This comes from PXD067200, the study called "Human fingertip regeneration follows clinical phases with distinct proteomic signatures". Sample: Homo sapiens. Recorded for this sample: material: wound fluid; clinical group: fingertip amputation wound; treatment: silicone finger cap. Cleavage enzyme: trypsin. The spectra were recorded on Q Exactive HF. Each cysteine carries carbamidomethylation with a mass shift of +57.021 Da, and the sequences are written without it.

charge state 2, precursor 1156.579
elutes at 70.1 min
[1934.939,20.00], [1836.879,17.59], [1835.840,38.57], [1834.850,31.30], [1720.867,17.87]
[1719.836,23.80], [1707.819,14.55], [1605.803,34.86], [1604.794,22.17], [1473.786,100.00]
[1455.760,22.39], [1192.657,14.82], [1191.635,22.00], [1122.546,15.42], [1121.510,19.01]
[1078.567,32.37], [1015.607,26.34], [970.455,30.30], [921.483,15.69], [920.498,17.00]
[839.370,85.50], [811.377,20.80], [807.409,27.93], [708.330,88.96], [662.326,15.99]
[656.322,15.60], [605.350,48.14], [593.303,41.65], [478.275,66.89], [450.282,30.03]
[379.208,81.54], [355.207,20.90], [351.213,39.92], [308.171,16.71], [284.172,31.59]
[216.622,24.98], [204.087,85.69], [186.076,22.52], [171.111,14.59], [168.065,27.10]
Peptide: AVAHVDDMPNALSALSDLHAHK
Confidence in the match: 0.99
Formula: C99H158N30O32S
Matched intensity: 76%
Bond coverage: 13 of 21
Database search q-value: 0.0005
Species: Homo sapiens
Peptide ends: one end was not made by the enzyme
Residues the ladder does not order: A1-V2, A3-H4, P9-A11, S13-A14, S16-D17, L18-H19, H21-K22
Fragment assignments:
ion	m/z
y2	284.172
y3	355.207
y5	605.350
y7	807.409
y8	920.498
y10	1078.567
y11	1191.635
y14	1473.786
y15	1604.794
y16	1719.836
y17	1834.850
b2	171.111
b4	379.208
b5	478.275
b6	593.303
b7	708.330
b8	839.370
b11	1121.510
b17	1707.819
y14-H2O	1455.760
b19-H2O^2	970.455
a4	351.213
a5	450.282
a8	811.377
VAH internal	308.171
y15 M+1	1605.803
y17 M+1	1835.840